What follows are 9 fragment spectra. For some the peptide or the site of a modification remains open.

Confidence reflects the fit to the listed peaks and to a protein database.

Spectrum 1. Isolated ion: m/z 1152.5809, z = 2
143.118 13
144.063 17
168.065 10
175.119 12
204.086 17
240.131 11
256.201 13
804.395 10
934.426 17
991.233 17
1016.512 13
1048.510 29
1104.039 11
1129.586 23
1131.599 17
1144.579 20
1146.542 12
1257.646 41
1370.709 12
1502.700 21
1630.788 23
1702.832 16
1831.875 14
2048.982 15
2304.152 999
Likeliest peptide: LK[Methyl]SMEAEMIQLQEELAAAER (about even)
Neutral mass: 2303.147 Da
Ion assignments:
2304.152 → precursor
1257.646 → y11
1129.586 → y10
1630.788 → y14
934.426 → b8
2048.982 → y18
256.201 → b2
1016.512 → y9
1370.709 → y12
175.119 → y1

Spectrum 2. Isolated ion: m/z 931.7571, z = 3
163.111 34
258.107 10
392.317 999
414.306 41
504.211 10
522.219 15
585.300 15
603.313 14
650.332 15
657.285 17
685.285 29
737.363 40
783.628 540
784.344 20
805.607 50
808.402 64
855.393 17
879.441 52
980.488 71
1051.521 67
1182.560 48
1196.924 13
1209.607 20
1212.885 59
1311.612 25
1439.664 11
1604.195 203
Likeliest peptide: EKLC[Carbamidomethyl]YVALDSEQEM[Oxidation]AMAASSSSVE[Methyl]K (less likely); EKLC[Carbamidomethyl]YVALDSEQEMAM[Oxidation]AASSSSVE[Methyl]K (less likely); EKLC[Carbamidomethyl]YVALDSEQEM[Oxidation]AMAASSSSVEK[Methyl] (less likely)
Neutral mass: 2792.249 Da
Ion assignments, assuming the first:
808.402 → y8
879.441 → y9
737.363 → y7
650.332 → y6

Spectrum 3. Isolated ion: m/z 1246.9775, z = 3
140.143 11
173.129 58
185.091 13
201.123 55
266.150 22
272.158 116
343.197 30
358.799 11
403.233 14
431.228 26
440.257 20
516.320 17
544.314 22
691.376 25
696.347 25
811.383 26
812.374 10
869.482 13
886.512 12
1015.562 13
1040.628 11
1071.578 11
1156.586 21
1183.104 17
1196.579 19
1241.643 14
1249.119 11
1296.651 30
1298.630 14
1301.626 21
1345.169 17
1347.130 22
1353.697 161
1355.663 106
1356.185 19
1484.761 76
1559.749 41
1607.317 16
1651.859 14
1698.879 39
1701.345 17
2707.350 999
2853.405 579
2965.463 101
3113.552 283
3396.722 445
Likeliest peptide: not identified
Neutral mass: 3737.911 Da

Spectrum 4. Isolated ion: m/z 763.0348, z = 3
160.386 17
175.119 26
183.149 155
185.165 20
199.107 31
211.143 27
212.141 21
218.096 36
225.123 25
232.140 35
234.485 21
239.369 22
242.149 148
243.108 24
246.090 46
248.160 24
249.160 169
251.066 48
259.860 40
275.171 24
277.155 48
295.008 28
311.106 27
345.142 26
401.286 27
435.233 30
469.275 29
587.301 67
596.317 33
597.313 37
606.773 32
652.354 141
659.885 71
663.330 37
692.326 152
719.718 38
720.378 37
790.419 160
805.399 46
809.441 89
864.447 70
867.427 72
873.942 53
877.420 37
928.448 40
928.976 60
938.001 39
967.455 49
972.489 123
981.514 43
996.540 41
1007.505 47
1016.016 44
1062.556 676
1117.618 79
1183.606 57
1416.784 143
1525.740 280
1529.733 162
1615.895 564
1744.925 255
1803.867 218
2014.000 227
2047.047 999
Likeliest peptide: unassigned
Neutral mass: 2286.083 Da

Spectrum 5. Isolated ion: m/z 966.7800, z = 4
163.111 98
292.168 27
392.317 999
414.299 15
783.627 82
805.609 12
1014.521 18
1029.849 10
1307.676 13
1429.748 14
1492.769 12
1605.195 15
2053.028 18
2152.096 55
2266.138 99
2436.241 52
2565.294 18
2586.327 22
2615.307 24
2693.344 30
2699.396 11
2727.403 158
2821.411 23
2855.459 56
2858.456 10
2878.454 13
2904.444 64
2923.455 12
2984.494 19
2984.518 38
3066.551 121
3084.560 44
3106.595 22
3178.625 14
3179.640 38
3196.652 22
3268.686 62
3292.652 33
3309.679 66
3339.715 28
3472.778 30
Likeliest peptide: LTLGLIWNIILHWQVK[Methyl]NVMKNIM[Oxidation]AGLQQTNSEK (less likely); LTLGLIWNIILHWQVK[Methyl]NVM[Oxidation]KNIMAGLQQTNSEK (less likely); LTLGLIWNIILHWQVKNVM[Oxidation]K[Methyl]NIMAGLQQTNSEK (less likely)
Neutral mass: 3863.091 Da
Ion assignments, assuming the first:
2727.403 → y23
1307.676 → y22++

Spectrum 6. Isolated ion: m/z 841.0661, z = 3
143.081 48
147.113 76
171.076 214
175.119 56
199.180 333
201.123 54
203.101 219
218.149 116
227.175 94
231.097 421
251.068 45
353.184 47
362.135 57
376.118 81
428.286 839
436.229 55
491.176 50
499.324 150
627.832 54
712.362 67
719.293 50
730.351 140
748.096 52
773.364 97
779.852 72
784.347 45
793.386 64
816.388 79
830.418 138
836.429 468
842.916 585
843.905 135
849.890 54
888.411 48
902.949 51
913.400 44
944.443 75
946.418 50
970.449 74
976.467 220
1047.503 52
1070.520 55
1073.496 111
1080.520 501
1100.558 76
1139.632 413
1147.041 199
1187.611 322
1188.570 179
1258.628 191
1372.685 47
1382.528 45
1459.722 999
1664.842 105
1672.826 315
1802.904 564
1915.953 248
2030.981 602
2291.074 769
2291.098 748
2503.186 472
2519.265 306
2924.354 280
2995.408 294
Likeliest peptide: TEMEDLMSSKDDVGK[Methyl]SVHELEK (less likely); TEMEDLMSSKDDVGKSVHE[Methyl]LEK (less likely); TEMEDLMSSKDDVGKSVHELE[Methyl]K (less likely)
Neutral mass: 2520.176 Da
Ion assignments, assuming the first:
2291.098 → y20
2030.981 → y18
1802.904 → y16
1080.520 → y19++
836.429 → y15++
231.097 → b2
1139.632 → y10
1915.953 → y17
203.101 → a2
147.113 → y1
362.135 → b3
627.832 → y11++
491.176 → b4
719.293 → b6
1382.528 → b12

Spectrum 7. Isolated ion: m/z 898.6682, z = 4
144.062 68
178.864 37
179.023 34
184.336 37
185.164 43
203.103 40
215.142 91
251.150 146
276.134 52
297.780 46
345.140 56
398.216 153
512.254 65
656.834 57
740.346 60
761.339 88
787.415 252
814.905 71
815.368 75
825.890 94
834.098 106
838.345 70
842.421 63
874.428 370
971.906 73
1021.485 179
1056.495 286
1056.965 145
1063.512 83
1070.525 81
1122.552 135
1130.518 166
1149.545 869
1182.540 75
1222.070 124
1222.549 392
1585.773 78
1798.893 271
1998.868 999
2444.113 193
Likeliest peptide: FRC[Carbamidomethyl]PEALFQPSFLGMESC[Carbamidomethyl]GIH[Carbamidomethyl]ETTFNSIMK (less likely)
Neutral mass: 3590.644 Da
Ion assignments:
1998.868 → y17
1149.545 → b9
874.428 → b7
1056.495 → y18++
1021.485 → b8
1222.070 → y21++
761.339 → b6
1070.525 → y9
276.134 → FQ internal
203.103 → TT internal

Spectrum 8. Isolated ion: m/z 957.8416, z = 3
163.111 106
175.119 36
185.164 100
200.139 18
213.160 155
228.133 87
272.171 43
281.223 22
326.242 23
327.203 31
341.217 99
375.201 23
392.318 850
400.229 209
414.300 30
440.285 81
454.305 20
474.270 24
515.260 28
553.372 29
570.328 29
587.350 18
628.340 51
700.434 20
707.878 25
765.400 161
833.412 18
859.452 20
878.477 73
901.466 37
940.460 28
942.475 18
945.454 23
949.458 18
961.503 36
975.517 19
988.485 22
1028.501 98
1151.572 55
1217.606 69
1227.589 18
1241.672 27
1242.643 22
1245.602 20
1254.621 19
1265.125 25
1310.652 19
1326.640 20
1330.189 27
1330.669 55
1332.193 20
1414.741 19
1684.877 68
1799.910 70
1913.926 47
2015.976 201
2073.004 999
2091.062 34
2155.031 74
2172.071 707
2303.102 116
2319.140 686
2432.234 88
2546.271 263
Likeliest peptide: VLINLFVGTDDK[Formyl]NSVNHVIHIDQPR (highly likely)
Mods: formylation on K12
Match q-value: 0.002
Neutral mass: 2870.503 Da
Ion assignments:
2073.004 → y18
2172.071 → y19
2319.140 → y20
2546.271 → y22
400.229 → y3
2015.976 → y17
765.400 → y6
213.160 → b2
185.164 → a2
341.217 → LIN internal
1028.501 → y18-NH3++
2432.234 → y21
228.133 → IN internal
440.285 → b4
2155.031 → y19-NH3
878.477 → y7
1799.910 → y15
1684.877 → y14
1151.572 → y20-NH3++
628.340 → y5
272.171 → y2
175.119 → y1
553.372 → b5
515.260 → y4
1330.189 → y23++
1265.125 → y22-NH3++
707.878 → y12++
474.270 → NLFV internal
326.242 → b3
375.201 → NLF internal
700.434 → b6
1414.741 → y12
200.139 → IN-CO internal
949.458 → y16-NH3++

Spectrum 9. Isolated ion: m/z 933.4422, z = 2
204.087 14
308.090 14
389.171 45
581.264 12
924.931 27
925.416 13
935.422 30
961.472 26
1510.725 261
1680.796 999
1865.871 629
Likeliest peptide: GQP[Oxidation]GPP[Oxidation]GPQGPP[Oxidation]GIGYEGR (less likely)
Neutral mass: 1864.870 Da
Ion assignments:
1680.796 → y17
1865.871 → precursor
1510.725 → y15
924.931 → precursor-NH3++
961.472 → y9
581.264 → y5

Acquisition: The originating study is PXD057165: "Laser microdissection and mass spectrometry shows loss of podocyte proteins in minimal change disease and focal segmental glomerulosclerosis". The sample was obtained from Homo sapiens. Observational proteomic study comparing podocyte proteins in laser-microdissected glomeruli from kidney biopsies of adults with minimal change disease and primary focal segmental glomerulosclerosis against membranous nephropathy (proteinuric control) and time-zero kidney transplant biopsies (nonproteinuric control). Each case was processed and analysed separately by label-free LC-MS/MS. Digest: trypsin. Instrument: Q Exactive.